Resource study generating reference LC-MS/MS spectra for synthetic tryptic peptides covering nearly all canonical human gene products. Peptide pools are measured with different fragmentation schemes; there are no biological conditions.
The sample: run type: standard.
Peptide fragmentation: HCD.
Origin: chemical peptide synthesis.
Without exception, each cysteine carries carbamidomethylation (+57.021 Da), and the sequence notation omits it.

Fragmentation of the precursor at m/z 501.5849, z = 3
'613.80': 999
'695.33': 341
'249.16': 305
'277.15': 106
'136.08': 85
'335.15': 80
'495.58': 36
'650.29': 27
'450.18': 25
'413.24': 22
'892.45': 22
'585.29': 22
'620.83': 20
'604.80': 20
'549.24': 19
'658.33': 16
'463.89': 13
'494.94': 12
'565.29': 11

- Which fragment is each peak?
  335.15 (y2 +CR) | 450.18 (y3 +D) | 549.24 (y4 +V) | 650.29 (y5 +T) | 585.29 (y9(2+)) | 613.80 (y10(2+) +G) | 695.33 (y11(2+) +Y) | 463.89 (y11(3+)) | 277.15 (b2 +LY) | 604.80 (y10-18(2+)) | 249.16 (a2) | 495.58 (parent-18(3+)) | 136.08 (imm Y)

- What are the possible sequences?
  - LYGSRLYTVDCR [almost certain]